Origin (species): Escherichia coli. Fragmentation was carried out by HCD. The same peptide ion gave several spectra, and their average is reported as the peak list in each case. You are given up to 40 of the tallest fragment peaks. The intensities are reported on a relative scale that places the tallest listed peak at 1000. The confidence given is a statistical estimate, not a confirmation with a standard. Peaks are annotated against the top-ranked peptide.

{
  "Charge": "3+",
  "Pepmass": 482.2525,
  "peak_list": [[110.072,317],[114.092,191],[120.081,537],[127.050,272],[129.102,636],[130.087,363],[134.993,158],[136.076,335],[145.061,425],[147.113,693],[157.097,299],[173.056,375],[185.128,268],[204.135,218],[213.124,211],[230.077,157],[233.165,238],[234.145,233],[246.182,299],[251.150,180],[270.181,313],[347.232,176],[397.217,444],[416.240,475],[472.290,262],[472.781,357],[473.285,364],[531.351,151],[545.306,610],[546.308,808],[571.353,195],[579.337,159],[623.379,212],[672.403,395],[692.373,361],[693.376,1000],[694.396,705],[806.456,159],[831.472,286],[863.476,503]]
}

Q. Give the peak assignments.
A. {"y1": 147.11, "y1-H2O": 129.10, "y7²⁺": 416.24, "a2": 145.06, "b2": 173.06, "y8²⁺ iso1": 473.29, "y1-NH3": 130.09, "y8²⁺": 472.78, "imm. Y": 136.08, "imm. H": 110.07, "y2": 246.18, "y7": 831.47, "y10²⁺": 579.34, "y5": 531.35}

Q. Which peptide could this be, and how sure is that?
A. DGDNVLHYTALVK - 0.99

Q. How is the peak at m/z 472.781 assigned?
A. The signal at m/z 472.781 corresponds to y8²⁺, namely the last 8 residues (LHYTALVK), charge 2+.

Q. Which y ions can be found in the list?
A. y1, y2, y5, y7, y8 and y10.

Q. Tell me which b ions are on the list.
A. b2.